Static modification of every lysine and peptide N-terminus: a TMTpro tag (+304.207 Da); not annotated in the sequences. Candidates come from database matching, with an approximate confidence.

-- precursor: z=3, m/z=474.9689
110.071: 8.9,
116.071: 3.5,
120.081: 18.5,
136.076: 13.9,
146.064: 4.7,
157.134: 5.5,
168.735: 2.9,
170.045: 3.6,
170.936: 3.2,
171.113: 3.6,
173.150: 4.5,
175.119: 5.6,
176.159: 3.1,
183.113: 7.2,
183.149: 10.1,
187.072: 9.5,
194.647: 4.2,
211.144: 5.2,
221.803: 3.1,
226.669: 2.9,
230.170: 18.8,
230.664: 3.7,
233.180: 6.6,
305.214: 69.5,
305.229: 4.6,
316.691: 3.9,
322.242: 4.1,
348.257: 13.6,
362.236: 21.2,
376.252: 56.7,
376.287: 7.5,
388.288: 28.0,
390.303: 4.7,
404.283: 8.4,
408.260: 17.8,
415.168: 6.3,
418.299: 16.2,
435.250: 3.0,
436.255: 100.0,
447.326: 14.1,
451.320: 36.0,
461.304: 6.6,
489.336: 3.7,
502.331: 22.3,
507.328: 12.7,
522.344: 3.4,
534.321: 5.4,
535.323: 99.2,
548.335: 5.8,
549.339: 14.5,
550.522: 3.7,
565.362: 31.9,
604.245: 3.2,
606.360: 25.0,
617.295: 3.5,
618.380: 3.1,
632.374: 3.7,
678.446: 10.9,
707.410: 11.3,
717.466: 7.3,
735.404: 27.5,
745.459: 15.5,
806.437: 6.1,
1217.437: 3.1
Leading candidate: MVPLLNK
Match confidence: 99%
Calculated mass: 1421.8925 Da | Precursor error: -5.4 ppm | Matched intensity: 46% | Bonds covered: 6 of 6 | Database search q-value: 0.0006 | Taxon: Homo sapiens | Measured neutral mass: 1421.885 Da | Order not shown by the fragments: none
Annotation: 305.214 tag ion, 408.260 a1, 436.255 b1, 451.320 y1, 507.328 a2, 535.323 b2, 548.335 y2-NH3, 565.362 y2, 632.374 b3, 678.446 y3, 717.466 a4, 745.459 b4

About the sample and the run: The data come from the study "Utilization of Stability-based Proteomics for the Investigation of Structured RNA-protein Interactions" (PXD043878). Organism of origin: Homo sapiens. Sample details: strain: LNCaP; material: nuclear lysate. Proteolysis was carried out with trypsin. Instrument: Orbitrap Exploris 480 (fragmentation by HCD).